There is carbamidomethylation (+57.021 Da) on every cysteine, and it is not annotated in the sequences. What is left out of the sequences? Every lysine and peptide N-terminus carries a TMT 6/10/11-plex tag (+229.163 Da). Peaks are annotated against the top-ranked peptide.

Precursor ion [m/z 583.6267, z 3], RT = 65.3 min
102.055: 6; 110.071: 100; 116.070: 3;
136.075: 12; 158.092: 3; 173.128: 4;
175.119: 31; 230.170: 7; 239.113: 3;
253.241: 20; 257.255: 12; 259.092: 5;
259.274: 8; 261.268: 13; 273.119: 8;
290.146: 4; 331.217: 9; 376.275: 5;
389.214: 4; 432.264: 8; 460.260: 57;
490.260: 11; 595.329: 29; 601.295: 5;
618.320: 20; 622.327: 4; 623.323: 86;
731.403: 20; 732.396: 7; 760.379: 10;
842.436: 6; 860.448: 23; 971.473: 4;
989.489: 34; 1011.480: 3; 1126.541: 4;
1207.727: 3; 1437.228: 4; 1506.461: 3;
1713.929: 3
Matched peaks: 102.055 (Imm-E); 110.071 (Imm-H); 136.075 (Imm-Y); 158.092 (y1-17); 175.119 (y1); 230.170 (tag ion); 259.092 (internal-EE); 273.119 (y2-17); 290.146 (y2); 331.217 (b1); 389.214 (y3); 432.264 (a2); 460.260 (b2); 490.260 (y4); 595.329 (a3); 601.295 (y5-17); 618.320 (y5); 623.323 (b3); 731.403 (y6); 760.379 (b4); 842.436 (y7-18); 860.448 (y7); 971.473 (y8-18); 989.489 (y8); 1126.541 (y9)
Likeliest peptide: TEYHEEIQTVDR
Chance of being right: 99%
Mods: only the fixed ones; Calculated monoisotopic mass: 1747.8580 Da; Error: +0.2 ppm; Bond coverage: 11 of 11; Source protein: Uncharacterized protein (MGAL_10B018132, A0A8B6GAU2); Organism: Mytilus galloprovincialis

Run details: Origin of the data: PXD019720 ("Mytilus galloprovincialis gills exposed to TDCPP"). Derived from Mytilus galloprovincialis. Recorded for this sample: run type: fraction series; material: gills; mixed conditions: control, solvent control (acetone) and TDCPP 10 µg/L at 7 and 28 days; extract: high pH reversed-phase peptide fraction; fraction: fraction 1. Proteolysis was carried out with trypsin. Acquisition was done on LTQ Orbitrap Elite.